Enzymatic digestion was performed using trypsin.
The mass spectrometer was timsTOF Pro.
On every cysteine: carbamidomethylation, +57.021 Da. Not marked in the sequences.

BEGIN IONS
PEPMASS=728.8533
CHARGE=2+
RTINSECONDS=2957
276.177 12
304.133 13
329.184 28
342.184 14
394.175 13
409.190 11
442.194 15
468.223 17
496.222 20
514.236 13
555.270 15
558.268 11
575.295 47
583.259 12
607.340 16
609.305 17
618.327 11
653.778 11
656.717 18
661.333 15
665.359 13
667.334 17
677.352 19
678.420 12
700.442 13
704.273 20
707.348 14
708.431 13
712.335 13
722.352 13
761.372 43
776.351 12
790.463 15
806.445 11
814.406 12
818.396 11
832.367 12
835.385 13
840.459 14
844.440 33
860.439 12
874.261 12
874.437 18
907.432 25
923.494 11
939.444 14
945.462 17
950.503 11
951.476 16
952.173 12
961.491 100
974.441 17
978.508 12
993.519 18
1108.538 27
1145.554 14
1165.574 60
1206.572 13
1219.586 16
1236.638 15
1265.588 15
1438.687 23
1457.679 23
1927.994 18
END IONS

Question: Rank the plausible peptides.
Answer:
#1 GYAGFSLWNWQK (prob. 0.99)

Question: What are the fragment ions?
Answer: 575.295 is y4; 761.372 is y5; 961.491 is y7; 1108.538 is y8; 1165.574 is y9; 1236.638 is y10; 496.222 is b5; 583.259 is b6; 558.268 is y4-NH3; 1219.586 is y10-NH3; 468.223 is a5

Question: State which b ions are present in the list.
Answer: b5 and b6.

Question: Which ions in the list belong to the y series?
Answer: y4, y5, y7, y8, y9 and y10.

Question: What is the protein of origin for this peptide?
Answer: Xylan alpha-1,2-glucuronidase (SAMN05444388_12217, A0A1M5W2L5), residues 185 to 196.

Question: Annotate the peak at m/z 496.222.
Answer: Identity of m/z 496.222: b5 - the first 5 residues (GYAGF), charge 1+.